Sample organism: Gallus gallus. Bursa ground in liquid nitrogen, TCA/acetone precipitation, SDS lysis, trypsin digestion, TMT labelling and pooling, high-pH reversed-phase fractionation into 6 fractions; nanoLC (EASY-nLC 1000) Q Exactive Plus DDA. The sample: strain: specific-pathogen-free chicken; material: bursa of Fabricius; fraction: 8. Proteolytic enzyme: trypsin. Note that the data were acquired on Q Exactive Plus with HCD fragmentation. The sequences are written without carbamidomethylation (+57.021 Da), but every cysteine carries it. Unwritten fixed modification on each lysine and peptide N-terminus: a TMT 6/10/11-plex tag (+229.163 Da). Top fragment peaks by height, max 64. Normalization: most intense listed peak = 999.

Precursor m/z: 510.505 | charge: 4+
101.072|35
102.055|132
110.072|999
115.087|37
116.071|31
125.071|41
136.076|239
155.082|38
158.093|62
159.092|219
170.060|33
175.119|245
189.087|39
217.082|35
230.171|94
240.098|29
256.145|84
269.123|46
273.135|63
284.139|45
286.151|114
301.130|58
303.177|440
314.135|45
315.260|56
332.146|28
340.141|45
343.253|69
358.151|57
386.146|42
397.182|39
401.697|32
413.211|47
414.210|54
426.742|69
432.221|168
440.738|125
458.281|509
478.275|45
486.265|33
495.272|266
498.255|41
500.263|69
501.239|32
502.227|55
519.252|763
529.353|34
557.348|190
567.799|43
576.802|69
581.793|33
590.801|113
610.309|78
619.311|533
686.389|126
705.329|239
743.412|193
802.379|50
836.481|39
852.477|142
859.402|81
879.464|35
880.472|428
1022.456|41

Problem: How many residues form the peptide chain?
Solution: The peptide has 15 residues.

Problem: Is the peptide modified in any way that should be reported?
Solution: None.

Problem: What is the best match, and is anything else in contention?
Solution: IDVEGHHYGPWSEQR
Certainty: 0.99
Runners-up: none found

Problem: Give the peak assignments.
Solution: 101.072 [imm. Q], 102.055 [imm. E], 110.072 [imm. H], 136.076 [imm. Y], 155.082 [internal GP], 158.093 [y1-NH3], 159.092 [imm. W], 175.119 [y1], 189.087 [internal SE-CO], 217.082 [internal SE], 230.171 [tag ion], 256.145 [internal PW-CO], 273.135 [internal HY-CO], 284.139 [internal PW], 286.151 [y2-NH3], 301.130 [internal HY], 303.177 [y2], 315.260 [a1], 332.146 [internal GHH], 343.253 [b1], 358.151 [internal HYG], 401.697 [y6²⁺], 413.211 [b9³⁺], 414.210 [y3-H2O], 432.221 [y3], 440.738 [b6²⁺], 458.281 [b2], 500.263 [b7-H2O²⁺], 501.239 [y4-H2O], 502.227 [y4-NH3], 519.252 [y4], 529.353 [a3], 557.348 [b3], 581.793 [b8-H2O²⁺], 590.801 [b8²⁺], 610.309 [b9-H2O²⁺], 619.311 [b9²⁺], 686.389 [b4], 705.329 [y5], 743.412 [b5], 802.379 [y6], 852.477 [a6], 859.402 [y7], 880.472 [b6]

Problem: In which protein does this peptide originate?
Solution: glycerophosphocholine cholinephosphodiesterase (ENPP6, A0A8V0XU85), residues 188 to 202.

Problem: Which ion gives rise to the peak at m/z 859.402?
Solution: What appears at m/z 859.402 is y7, namely the last 7 residues (GPWSEQR), charge 1+.

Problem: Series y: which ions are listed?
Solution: y1, y2, y3, y4, y5, y6 and y7.

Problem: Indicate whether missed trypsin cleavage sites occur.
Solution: Missed sites: 0.